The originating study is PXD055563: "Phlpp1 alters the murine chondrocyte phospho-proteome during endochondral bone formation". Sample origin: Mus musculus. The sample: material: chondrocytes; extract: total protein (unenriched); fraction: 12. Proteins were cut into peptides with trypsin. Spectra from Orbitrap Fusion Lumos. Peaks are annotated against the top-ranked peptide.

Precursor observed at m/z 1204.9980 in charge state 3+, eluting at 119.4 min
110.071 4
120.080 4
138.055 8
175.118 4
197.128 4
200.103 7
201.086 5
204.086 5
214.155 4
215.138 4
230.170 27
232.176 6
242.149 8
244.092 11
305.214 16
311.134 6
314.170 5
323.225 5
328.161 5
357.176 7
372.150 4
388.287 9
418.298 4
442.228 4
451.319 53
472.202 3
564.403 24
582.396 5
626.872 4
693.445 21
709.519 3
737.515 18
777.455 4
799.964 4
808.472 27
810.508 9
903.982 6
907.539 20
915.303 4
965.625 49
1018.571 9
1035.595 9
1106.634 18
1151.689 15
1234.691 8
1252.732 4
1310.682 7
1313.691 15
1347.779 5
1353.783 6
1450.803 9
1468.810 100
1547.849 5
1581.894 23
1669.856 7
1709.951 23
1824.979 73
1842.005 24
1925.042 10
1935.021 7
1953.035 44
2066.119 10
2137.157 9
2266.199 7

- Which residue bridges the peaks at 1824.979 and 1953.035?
  For a gap of 128.056, the match is glutamine (Q), with residue mass 128.059.

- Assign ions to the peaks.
  200.103 → internal QA
201.086 → internal AE
214.155 → internal LQ-CO
242.149 → internal LQ
244.092 → internal QD
305.214 → tag ion
314.170 → internal IAE
328.161 → internal QAQ
357.176 → internal DLQ
372.150 → internal QDQ
442.228 → internal QIAE
451.319 → y1+
472.202 → internal DLQD
564.403 → y2+
626.872 → b6++
693.445 → y3+
709.519 → a1+
737.515 → b1+
808.472 → y4+
903.982 → b11-H2O++
907.539 → y5+
965.625 → b3+
1018.571 → y6-NH3+
1035.595 → y6+
1106.634 → y7+
1151.689 → b5+
1234.691 → y8+
1252.732 → b6+
1347.779 → y9+
1353.783 → b7+
1450.803 → b8-H2O+
1468.810 → b8+
1547.849 → y11+
1581.894 → b9+
1709.951 → b10+
1824.979 → b11+
1925.042 → a12+
1935.021 → b12-H2O+
1953.035 → b12+
2066.119 → b13+
2137.157 → b14+
2266.199 → b15+

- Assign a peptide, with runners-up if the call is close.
  (tmtpro)-K(tmtpro)LDGETTDLQDQIAELQAQVDELK(tmtpro)
Confidence: confident

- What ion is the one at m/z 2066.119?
  m/z 2066.119 is labelled b13+, which refers to the first 13 residues (KLDGETTDLQDQI), charge 1+.

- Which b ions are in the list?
  b1, b3, b5, b6, b7, b8, b9, b10, b11, b12, b13, b14 and b15.

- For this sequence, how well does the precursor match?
  From the calculated m/z, 1204.9978, an error of +0.2 ppm follows.